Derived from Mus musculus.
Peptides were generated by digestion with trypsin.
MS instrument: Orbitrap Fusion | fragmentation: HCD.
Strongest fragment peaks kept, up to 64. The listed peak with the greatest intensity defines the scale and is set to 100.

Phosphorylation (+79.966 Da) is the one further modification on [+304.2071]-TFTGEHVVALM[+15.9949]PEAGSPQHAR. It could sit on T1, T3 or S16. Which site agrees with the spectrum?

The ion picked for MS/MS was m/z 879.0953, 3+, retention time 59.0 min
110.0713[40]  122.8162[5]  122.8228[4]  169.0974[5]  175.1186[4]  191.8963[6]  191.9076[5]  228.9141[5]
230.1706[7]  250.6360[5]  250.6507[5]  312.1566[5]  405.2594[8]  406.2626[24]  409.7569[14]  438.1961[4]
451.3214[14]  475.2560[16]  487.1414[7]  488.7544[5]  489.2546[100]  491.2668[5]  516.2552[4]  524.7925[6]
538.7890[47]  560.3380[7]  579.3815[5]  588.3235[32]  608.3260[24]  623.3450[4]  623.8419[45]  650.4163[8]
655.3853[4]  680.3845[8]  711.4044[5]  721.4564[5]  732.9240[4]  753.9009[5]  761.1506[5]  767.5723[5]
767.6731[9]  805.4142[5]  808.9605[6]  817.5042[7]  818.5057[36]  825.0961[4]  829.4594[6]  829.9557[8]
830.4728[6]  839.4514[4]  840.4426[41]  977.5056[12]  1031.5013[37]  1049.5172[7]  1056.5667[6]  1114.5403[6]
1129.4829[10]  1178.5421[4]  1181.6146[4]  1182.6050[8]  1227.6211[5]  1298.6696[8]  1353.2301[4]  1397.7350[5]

The modification sits at S16, so the peptide is [+304.2071]-TFTGEHVVALM[+15.9949]PEAGS[+79.9663]PQHAR. Modification at S16 explains b6++ at 489.2546, b7++ at 538.7890 and b9++ at 623.8419; modification at T3 does not. The ion evidence from b6++ at 489.2546, b7++ at 538.7890 and b9++ at 623.8419 matches a modified S16 and not a modification on T1.

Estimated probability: 99%
Assigned peaks:
  175.1186 y1+ +R
  608.3260 y5+
  1129.4829 y10+
  406.2626 b1+ +[+304.2071]-T
  711.4044 b4+ +FTG
  840.4426 b5+ +E
  977.5056 b6+ +H
  489.2546 b6++
  538.7890 b7++ +V
  588.3235 b8++ +V
  623.8419 b9++ +A
  680.3845 b10++ +L
  753.9009 b11++ +M[+15.9949]
  805.4142 y8-H3PO4+
  1031.5013 y10-H3PO4+
  516.2552 y10-H3PO4++
  1178.5421 y11-H3PO4+
  110.0713 imm H